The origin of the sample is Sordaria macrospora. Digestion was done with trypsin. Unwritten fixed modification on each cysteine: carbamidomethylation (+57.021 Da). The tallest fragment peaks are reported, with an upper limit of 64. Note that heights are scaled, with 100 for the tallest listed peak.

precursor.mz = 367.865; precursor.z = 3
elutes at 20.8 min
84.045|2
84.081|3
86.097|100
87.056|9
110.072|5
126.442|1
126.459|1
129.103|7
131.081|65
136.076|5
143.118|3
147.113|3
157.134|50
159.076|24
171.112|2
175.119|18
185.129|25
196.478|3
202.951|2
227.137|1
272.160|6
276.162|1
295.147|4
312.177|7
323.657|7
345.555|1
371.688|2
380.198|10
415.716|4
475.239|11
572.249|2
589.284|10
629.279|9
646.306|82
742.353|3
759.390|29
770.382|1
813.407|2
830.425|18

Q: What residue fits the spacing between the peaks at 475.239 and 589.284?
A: With a residue mass of 114.043, asparagine (N) matches the gap of 114.045.

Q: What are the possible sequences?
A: SALALGNYHR - very strong

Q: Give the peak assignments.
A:
86.097 → imm. L/I
87.056 → imm. N
110.072 → imm. H
131.081 → a2
136.076 → imm. Y
143.118 → LG-CO internal
157.134 → AL-CO internal
159.076 → b2
171.112 → LG internal
175.119 → y1
185.129 → AL internal
272.160 → b3
295.147 → y4²⁺
312.177 → y2
323.657 → y5²⁺
371.688 → y6-NH3²⁺
380.198 → y6²⁺
415.716 → y7²⁺
475.239 → y3
589.284 → y4
629.279 → y5-NH3
646.306 → y5
759.390 → y6
813.407 → y7-NH3
830.425 → y7

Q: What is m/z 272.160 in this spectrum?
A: m/z: 272.160 | Ion: b3 | Description: the first 3 residues (SAL), charge 1+